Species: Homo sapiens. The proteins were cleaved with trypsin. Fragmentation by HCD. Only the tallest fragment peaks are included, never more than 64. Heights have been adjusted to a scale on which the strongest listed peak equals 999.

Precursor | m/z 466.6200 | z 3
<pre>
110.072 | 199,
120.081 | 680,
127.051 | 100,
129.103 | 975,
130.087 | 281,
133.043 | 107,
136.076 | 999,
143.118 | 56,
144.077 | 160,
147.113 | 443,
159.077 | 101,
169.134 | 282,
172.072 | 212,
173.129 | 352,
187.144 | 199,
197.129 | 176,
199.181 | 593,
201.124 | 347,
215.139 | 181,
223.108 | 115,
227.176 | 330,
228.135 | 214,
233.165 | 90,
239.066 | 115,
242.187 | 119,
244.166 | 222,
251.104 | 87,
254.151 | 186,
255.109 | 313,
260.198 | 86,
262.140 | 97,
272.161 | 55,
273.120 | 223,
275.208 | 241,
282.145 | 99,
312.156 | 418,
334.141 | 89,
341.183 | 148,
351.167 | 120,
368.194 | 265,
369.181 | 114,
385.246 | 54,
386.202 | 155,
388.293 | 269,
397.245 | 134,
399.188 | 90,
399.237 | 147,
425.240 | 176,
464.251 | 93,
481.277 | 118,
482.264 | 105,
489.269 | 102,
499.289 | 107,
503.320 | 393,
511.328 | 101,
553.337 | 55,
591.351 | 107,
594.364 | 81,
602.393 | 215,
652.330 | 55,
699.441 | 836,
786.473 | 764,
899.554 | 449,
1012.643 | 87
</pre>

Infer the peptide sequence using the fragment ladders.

At charge 3+, a precursor m/z of 466.6200 gives a neutral mass of 1396.838 Da.

y ions: C-terminus first, starting mass water plus a proton (19.018):
y1 147.113: +128.095 = K
y2 275.208: +128.095 = K
y3 388.293: +113.085 = L/I
y4 503.320: +115.027 = D
y5 602.393: +99.073 = V
y6 699.441: +97.048 = P
y7 786.473: +87.032 = S
y8 899.554: +113.081 = L/I
y9 1012.643: +113.089 = L/I
MH+ minus the last y ion: 385.20 = a gap, not read here

b series | from N-terminus | start H+ (1.007):
b2 172.072: +171.065 = maybe G + N; order not shown
b3 273.120: +101.048 = T
b4 386.202: +113.082 = L/I
b5 499.289: +113.087 = L/I

That gives <171.065>TLLLSPVDLKK; these steps do not settle the rest. L stands for leucine or isoleucine, which have the same mass.

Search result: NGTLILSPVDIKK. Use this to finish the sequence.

The gap of 171.065 is NG, calculated 171.064.
The whole peptide comes to 1396.829 Da, against 1396.838 measured.

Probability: 99%
Assignments: y1 = 147.113, y2 = 275.208, y3 = 388.293, y4 = 503.320, y5 = 602.393, y6 = 699.441, y7 = 786.473, y8 = 899.554, y9 = 1012.643, b2 = 172.072, b3 = 273.120, b4 = 386.202, b5 = 499.289, y1-H2O = 129.103, y1-NH3 = 130.087, b3-H2O = 255.109, b4-H2O = 368.194, b4-NH3 = 369.181, b5-H2O = 481.277, b5-NH3 = 482.264, b6-H2O = 594.364, a2 = 144.077, internal-GTL-H2O = 254.151, internal-GTL = 272.161, internal-PVD = 312.156, internal-GTLI = 385.246, internal-LSPV = 397.245, internal-SPVD = 399.188, internal-PVDI = 425.240, internal-PVDIK = 553.337